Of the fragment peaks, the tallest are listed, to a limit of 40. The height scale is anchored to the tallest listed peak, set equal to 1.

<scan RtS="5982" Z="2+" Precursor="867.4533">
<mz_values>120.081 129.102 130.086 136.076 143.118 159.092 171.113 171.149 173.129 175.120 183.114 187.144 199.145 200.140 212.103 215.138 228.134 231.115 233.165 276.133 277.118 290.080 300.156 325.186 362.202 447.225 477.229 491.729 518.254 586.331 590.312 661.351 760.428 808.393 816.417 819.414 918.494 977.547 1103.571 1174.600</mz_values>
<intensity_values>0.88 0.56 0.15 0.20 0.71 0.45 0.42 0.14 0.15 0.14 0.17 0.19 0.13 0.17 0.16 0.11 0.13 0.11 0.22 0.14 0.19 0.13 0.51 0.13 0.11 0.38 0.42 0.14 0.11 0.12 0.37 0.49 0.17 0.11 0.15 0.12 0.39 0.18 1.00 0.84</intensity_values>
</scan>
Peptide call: GIEFLAGQSAVALDNTK (prob. 99%)
Chemical formula: C76H124N20O26; Precursor mass error: -4.3 ppm; Matched intensity: 68%; Bond coverage: 11 of 16; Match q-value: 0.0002; Protein: Rieske domain-containing protein (NEMVEDRAFT_v1g86396, A7RMA2); Residues: 196-212; Species: Nematostella vectensis; Measured neutral mass: 1732.892 Da
Marked peaks: 362.202 y3, 477.229 y4, 590.312 y5, 661.351 y6, 760.428 y7, 918.494 y9, 1103.571 y11, 1174.600 y12, 171.113 b2, 300.156 b3, 447.225 b4, 816.417 b8, 129.102 y1-H2O, 130.086 y1-NH3, 143.118 a2, 277.118 EF internal, 120.081 imm F

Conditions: In terms of species, the sample is from Nematostella vectensis. The protease used was trypsin. The peptide ions were fragmented by HCD; the mass spectrometer was Q Exactive.